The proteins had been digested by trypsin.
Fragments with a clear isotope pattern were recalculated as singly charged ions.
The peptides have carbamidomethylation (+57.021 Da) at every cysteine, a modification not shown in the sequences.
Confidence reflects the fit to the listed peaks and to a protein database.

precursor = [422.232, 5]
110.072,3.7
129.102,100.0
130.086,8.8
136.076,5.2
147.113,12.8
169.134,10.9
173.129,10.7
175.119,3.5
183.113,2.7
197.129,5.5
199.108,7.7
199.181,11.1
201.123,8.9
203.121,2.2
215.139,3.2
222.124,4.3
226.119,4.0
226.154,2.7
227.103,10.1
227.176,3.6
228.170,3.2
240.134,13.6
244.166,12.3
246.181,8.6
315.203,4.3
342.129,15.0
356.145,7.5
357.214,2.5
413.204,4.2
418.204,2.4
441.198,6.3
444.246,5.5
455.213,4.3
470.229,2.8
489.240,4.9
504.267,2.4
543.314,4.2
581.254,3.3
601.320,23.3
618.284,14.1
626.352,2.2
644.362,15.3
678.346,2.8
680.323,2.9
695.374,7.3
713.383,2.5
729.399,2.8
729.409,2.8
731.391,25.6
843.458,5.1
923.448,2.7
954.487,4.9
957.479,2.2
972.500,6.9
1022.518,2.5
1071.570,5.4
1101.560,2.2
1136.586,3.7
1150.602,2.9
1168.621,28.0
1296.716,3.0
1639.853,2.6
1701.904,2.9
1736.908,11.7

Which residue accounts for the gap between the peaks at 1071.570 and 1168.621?
The spacing of 97.051 matches proline (P), whose residue mass is 97.053.

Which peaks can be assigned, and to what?
129.102 = y1-H2O, 130.086 = y1-NH3, 147.113 = y1, 215.139 = a2, 228.170 = y2-H2O, 246.181 = y2, 342.129 = internal PED, 356.145 = internal PEE, 357.214 = y3-H2O, 441.198 = internal PEDV, 455.213 = internal PEEV, 470.229 = internal KPED, 504.267 = y4, 601.320 = y5, 729.409 = y6, 843.458 = y7, 954.487 = y8-H2O, 972.500 = y8, 1071.570 = y9, 1150.602 = y10-H2O, 1168.621 = y10, 1296.716 = y11, 1639.853 = y14, 1736.908 = y15

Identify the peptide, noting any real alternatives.
IEKPEDVKPVENKPEEVK, probability 0.99

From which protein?
Testis-expressed protein 2 isoform X1 (LOC118264196, A0A9R0E8R1, Spodoptera frugiperda), residues 76 to 93; it is shared, with other genes numbering 1.